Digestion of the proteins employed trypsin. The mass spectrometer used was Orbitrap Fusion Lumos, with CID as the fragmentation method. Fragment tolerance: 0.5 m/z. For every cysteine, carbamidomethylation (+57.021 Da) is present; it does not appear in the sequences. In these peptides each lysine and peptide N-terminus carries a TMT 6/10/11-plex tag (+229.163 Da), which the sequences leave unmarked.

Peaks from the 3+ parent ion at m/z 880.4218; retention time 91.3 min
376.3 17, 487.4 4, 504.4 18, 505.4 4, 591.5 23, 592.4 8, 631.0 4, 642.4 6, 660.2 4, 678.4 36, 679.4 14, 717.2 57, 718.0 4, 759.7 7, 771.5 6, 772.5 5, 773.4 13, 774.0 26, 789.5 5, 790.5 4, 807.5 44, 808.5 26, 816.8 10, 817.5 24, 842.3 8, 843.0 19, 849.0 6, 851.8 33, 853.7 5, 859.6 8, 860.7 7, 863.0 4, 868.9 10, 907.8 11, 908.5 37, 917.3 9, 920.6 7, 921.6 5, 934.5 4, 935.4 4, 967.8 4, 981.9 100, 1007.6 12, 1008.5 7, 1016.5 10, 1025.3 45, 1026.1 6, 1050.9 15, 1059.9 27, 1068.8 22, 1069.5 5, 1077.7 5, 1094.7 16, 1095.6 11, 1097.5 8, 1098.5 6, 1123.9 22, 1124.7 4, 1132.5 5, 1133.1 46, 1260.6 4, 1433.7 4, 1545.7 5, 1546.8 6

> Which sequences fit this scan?
HSSDDYYYGDISSLESSQK
Match confidence: 99%

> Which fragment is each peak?
376.3 [y1] | 487.4 [y2-NH3] | 504.4 [y2] | 505.4 [y2 13C] | 591.5 [y3] | 592.4 [y3 13C] | 631.0 [b8²⁺] | 678.4 [y4] | 679.4 [y4 13C] | 717.2 [b10²⁺] | 771.5 [b5] | 773.4 [b11²⁺] | 789.5 [y5-H2O] | 807.5 [y5] | 808.5 [y5 13C] | 816.8 [b12²⁺] | 853.7 [y13²⁺] | 917.3 [b14²⁺] | 920.6 [y6] | 934.5 [b6] | 981.9 [b15²⁺] | 1007.6 [y7] | 1008.5 [y7 13C] | 1025.3 [b16²⁺] | 1068.8 [b17²⁺] | 1069.5 [a7] | 1077.7 [y8-NH3] | 1094.7 [y8] | 1095.6 [y8 13C] | 1097.5 [b7] | 1098.5 [b7 13C] | 1123.9 [b18-H2O²⁺ or b18-NH3²⁺] | 1132.5 [b18²⁺] | 1260.6 [b8] | 1545.7 [b11]

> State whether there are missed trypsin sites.
Missed cleavages: none.